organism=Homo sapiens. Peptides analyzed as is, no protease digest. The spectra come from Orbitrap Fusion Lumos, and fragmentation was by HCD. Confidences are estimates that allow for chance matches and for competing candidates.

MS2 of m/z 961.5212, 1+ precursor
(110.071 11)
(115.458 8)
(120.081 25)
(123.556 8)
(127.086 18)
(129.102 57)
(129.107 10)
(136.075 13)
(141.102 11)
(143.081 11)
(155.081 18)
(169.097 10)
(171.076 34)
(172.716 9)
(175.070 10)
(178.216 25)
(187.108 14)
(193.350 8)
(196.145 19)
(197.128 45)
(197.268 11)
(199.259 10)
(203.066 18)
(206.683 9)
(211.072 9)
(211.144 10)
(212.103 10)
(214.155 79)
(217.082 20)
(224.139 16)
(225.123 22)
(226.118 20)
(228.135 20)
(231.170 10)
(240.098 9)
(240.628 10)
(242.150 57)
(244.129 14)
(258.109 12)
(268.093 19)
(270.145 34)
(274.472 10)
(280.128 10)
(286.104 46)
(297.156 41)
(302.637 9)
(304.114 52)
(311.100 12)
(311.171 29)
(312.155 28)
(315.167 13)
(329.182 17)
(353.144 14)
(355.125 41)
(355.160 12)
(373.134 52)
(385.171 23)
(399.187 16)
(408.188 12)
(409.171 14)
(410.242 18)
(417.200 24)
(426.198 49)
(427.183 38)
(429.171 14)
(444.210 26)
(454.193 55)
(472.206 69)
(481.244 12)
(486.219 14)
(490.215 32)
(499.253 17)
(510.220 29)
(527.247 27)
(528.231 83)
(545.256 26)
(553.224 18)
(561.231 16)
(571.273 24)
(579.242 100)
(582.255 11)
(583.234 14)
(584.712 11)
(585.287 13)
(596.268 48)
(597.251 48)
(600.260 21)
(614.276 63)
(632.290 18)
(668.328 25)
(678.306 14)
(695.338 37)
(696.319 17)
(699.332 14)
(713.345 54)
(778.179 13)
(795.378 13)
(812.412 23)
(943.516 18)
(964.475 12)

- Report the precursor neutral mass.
  From (m/z − 1.00728) × 1 we get 960.514 Da.

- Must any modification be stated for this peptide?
  Modifications to report: none.

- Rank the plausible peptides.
  QISDTSVVL (prob. 99%)

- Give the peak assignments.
  y(2) at 231.170; b(2) at 242.150; b(3) at 329.182; b(4) at 444.210; b(5) at 545.256; b(6) at 632.290; b(4)-H2O at 426.198; b(4)-NH3 at 427.183; b(5)-H2O at 527.247; b(5)-NH3 at 528.231; b(6)-H2O at 614.276; b(7)-H2O at 713.345; b(8)-H2O at 812.412; a(2) at 214.155; prec-H2O at 943.516; internal SDT-H2O at 286.104; internal SDT at 304.114; internal ISDT at 417.200

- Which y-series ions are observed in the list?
  y2.